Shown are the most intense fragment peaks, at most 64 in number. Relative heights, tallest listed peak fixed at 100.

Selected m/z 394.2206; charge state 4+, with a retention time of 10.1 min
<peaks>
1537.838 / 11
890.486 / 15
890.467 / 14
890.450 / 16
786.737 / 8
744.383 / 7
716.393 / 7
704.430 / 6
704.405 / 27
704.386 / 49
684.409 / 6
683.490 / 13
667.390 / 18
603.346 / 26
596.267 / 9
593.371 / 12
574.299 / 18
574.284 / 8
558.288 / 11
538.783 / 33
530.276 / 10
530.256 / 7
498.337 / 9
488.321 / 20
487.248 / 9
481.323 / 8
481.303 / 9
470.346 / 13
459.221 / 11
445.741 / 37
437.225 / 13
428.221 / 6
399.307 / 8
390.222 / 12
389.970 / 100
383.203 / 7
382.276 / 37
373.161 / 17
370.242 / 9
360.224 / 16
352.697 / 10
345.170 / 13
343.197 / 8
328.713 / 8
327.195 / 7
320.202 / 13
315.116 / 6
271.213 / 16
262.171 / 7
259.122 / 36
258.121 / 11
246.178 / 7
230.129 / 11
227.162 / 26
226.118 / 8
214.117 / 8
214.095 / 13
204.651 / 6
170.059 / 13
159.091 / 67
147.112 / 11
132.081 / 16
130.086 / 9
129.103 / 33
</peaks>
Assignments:
mz,ion
147.112,y1 +K
246.178,y2 +V
360.224,y3 +N
488.321,y4 +K
603.346,y5 +D
704.386,y6 +T
352.697,y6++
890.467,y7 +W
445.741,y7++
538.783,y8++ +W
574.299,y9++ +A
383.203,y9+++
129.103,b2++ +KK
498.337,b5 +GIA
684.409,b6 +W
130.086,y1-NH3
343.197,y3-NH3
437.225,y7-NH3++
530.276,y8-NH3++
667.390,b6-NH3
470.346,a5
389.970,precursor-NH3++++
214.117,internal NV
370.242,internal KGIA
459.221,internal TDKN
159.091,W immonium
390.222,precursor-NH3++++ M+1
Best candidate: KKGIAWWTDKNVK, probability 99%
Mods: none; Calculated monoisotopic mass: 1572.8776 Da; Precursor mass error: -15.4 ppm; Explained intensity: 55%; Source protein: Cell cycle control protein 50A (TMEM30A, Q9NV96); Organism: Homo sapiens; Measured neutral mass: 1572.853 Da; Order taken from the database: G3-I4

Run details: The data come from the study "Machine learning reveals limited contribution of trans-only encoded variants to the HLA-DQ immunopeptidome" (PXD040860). Biological source: Homo sapiens. Sample details: run type: fraction series; strain: IHW09004; material: HLA-homozygous B lymphoblastoid cells; medium: RPMI with 15% fetal bovine serum and sodium pyruvate; extract: HLA-DQ-bound peptides (SPVL3 antibody affinity eluate); fraction: RP-HPLC fraction 19. The samples were not digested with a protease. The measurements were made on TripleTOF 5600.